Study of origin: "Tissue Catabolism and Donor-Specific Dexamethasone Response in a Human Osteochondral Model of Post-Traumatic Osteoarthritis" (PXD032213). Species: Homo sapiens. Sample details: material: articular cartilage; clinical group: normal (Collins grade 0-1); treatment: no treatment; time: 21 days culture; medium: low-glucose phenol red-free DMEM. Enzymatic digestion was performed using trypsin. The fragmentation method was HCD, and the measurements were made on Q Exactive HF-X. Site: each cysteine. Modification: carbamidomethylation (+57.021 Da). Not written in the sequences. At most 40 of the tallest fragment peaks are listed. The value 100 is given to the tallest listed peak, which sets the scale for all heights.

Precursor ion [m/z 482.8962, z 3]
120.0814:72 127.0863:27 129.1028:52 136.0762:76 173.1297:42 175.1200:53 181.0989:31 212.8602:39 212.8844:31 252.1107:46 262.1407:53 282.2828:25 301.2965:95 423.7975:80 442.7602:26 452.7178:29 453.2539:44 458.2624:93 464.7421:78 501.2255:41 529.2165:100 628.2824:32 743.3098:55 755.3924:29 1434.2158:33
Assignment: NHGGYVDVM[+15.9949]PVDK
Est. probability: 0.99
Modifications: oxidation on M9
Formula: C62H95N17O21S
Calculated monoisotopic mass: 1445.6609 Da
Share of listed intensity explained: 45%
Protein: Cysteine-rich secretory protein LCCL domain-containing 1 (CRISPLD1, Q9H336)
Species: Homo sapiens
Precursor neutral mass: 1445.667 Da
Fragment assignments: y1-H2O+ at 129.1028; imm. Y at 136.0762; b2+ at 252.1107; y2+ at 262.1407; y4+ at 458.2624; a5+ at 501.2255; b5+ at 529.2165; b6+ at 628.2824; b7+ at 743.3098; y7-CH4SO+ at 755.3924